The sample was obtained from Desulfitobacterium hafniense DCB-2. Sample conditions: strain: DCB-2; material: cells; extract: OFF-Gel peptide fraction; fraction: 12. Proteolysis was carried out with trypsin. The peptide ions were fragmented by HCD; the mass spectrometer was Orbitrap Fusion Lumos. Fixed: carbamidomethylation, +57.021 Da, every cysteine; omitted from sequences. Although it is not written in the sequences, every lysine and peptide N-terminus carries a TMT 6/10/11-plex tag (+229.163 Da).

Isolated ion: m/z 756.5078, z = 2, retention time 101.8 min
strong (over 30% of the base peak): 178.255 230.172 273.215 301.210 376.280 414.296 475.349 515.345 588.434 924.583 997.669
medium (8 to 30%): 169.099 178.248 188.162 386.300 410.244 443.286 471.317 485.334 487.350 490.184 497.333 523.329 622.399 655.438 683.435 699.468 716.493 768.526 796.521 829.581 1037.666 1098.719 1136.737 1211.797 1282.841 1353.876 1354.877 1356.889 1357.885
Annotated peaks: 376.280 y1, 475.349 y2, 588.434 y3, 716.493 y4, 829.581 y5, 997.669 y7, 1098.719 y8, 1211.797 y9, 301.210 b1, 414.296 b2, 515.345 b3, 683.435 b5, 796.521 b6, 924.583 b7, 1037.666 b8, 1136.737 b9, 699.468 y4-17, 497.333 b3-18, 273.215 a1, 386.300 a2, 487.350 a3, 655.438 a5, 768.526 a6, 169.099 internal PA, 410.244 internal PALQ, 523.329 internal PALQL, 622.399 internal PALQLV, 230.172 tag ion
Call: ALTPALQLVK
Estimated confidence: 0.99
Formula: C65[13C]8H128N14[15N]2O17
Calculated mass: 1510.9852 Da
Bonds covered: 8 of 9
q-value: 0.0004
Protein match: Uncharacterized protein (Dhaf_4417, B8FVM0)
Residues: 296-305
Taxon: Desulfitobacterium hafniense
Order taken from the database: P4-A5